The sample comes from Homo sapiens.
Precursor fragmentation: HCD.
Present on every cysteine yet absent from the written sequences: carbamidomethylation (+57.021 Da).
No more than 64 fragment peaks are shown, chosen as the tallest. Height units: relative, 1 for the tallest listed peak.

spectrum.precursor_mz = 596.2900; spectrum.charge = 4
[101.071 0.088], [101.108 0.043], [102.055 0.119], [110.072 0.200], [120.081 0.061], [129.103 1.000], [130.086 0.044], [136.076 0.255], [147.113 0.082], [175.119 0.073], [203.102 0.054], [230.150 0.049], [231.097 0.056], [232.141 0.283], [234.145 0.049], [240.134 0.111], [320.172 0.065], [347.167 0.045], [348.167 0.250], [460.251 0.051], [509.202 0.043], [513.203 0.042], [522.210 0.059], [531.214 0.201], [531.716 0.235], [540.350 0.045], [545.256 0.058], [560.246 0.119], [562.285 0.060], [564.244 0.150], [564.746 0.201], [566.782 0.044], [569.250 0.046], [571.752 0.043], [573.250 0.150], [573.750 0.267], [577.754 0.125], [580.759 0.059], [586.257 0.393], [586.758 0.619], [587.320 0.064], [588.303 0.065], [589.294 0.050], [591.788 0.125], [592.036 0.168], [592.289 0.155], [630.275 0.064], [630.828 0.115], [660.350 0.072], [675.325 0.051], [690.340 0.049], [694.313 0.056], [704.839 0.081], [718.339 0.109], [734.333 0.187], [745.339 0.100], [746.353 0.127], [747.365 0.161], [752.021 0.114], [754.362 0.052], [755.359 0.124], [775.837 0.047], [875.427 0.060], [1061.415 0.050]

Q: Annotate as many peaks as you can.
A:
* 175.119 = y(1)
* 232.141 = y(2)
* 347.167 = y(3)
* 460.251 = y(4)
* 589.294 = y(5)
* 690.340 = y(6)
* 747.365 = y(7)
* 875.427 = y(8)
* 566.782 = y(10)++
* 704.839 = y(12)++
* 755.359 = y(13)++
* 675.325 = y(18)+++
* 718.339 = y(19)+++
* 752.021 = y(20)+++
* 230.150 = b(2)
* 545.256 = b(5)
* 745.339 = b(7)
* 754.362 = b(13)++
* 746.353 = y(13)-H2O++
* 101.108 = a(1)
* 591.788 = p-H2O++++
* 592.036 = p-NH3++++
* 101.071 = imm. Q
* 102.055 = imm. E
* 120.081 = imm. F
* 592.289 = p-NH3++++ M+1

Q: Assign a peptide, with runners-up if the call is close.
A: KTEADAEKTFEEKQGTEIDGR (0.99)

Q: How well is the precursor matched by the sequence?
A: The calculated m/z comes out at 596.2909, for an error of -1.6 ppm.

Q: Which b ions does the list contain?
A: b2, b5, b7 and b13.

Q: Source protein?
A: Nucleolin (NCL, P19338), residues 437 to 457.

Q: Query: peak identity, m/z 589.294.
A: The ion at m/z 589.294 is y(5), corresponding to the last 5 residues (EIDGR), charge 1+.